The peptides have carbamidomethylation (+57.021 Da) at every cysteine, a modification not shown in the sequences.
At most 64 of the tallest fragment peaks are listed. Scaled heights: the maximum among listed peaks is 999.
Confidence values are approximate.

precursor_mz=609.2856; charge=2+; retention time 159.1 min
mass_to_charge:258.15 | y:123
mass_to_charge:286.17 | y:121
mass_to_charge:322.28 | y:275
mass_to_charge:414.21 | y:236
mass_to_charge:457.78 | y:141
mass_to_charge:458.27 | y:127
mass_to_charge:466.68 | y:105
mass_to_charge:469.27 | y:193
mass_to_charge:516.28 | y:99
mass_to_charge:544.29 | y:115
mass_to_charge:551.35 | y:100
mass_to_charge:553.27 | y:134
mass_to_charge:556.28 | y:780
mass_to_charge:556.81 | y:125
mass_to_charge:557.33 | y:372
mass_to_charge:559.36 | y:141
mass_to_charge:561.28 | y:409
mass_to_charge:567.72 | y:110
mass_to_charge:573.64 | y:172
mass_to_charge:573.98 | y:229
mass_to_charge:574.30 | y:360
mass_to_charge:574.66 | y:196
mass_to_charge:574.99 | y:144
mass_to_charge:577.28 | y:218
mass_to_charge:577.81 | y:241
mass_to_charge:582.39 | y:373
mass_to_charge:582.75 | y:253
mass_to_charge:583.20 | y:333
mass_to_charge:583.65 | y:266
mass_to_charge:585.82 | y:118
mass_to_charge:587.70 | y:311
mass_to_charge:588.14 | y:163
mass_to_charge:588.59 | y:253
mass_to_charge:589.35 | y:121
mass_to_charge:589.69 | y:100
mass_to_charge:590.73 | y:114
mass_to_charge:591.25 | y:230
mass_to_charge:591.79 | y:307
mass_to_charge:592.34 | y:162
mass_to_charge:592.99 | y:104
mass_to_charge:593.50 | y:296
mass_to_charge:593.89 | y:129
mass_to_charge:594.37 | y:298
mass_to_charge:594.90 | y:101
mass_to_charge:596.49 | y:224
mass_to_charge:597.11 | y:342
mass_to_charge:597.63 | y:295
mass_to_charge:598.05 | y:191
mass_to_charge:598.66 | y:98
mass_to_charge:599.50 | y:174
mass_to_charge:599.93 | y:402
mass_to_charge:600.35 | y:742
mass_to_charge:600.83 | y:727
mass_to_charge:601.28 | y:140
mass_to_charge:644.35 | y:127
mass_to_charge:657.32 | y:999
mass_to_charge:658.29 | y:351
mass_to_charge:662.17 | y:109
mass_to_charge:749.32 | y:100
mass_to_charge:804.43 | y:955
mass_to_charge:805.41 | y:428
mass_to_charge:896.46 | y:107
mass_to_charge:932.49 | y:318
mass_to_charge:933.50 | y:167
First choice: VGEQFTSM[+15.9949]FR (prob. 99%)
PTMs: oxidation on M8
Elemental formula: C53H80N14O17S
Calculated mass: 1216.5547 Da
Precursor error: +1.6 ppm
Matched intensity: 40%
Order taken from the database: V1-E3, F9-R10
What each peak is: 322.28 (y2+), 469.27 (y3+), 556.28 (y4+), 657.32 (y5+), 804.43 (y6+), 932.49 (y7+), 286.17 (b3+), 414.21 (b4+), 561.28 (b5+), 749.32 (b7+), 896.46 (b8+), 544.29 (b5-NH3+), 644.35 (b6-H2O+), 258.15 (a3+), 600.35 (precursor-H2O++), 658.29 (y5+ 13C), 805.41 (y6+ 13C), 933.50 (y7+ 13C)

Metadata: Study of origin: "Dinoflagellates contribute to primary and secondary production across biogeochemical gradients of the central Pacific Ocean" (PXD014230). Conditions of this sample: organism: marine plankton community; material: particulate biomass on filter; setting: 500 m depth; station: 5. The protein sample was treated with trypsin for digestion. The instrument in this experiment was Orbitrap Fusion. MS2 resolution: low (0.5 m/z tolerance).